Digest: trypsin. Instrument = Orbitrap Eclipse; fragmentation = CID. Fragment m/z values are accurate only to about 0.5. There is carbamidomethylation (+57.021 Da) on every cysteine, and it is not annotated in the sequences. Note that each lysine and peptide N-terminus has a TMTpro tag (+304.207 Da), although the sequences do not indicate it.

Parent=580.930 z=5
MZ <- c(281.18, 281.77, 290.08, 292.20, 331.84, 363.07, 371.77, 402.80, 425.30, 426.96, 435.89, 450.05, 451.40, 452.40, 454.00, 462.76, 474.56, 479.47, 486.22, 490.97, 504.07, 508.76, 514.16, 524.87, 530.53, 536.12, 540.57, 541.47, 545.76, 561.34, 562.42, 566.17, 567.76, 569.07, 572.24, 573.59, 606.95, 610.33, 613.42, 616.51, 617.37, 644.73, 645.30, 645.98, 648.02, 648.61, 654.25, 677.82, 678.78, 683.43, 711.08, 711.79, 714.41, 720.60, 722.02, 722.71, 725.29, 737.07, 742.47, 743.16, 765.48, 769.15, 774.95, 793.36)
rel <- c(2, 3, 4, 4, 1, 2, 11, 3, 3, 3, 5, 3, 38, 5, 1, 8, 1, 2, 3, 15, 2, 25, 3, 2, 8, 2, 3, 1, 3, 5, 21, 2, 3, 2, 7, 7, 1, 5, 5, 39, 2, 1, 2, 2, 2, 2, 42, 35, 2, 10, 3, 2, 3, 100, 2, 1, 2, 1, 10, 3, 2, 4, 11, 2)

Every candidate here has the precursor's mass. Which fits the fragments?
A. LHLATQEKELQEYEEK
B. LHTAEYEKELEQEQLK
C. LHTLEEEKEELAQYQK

Option C, LHTLEEEKEELAQYQK. For the b and y ions, the match counts are 3 for A, 3 for B and 16 for C.

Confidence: 0.95
Explained peaks: 371.77: y3^2+; 451.40: y1; 452.40: y1 13C; 530.53: b8^3+; 562.42: y2-17; 616.51: b10^3+; 654.25: b11^3+; 677.82: b12^3+; 720.60: b13^3+; 742.47: y3; 774.95: b14^3+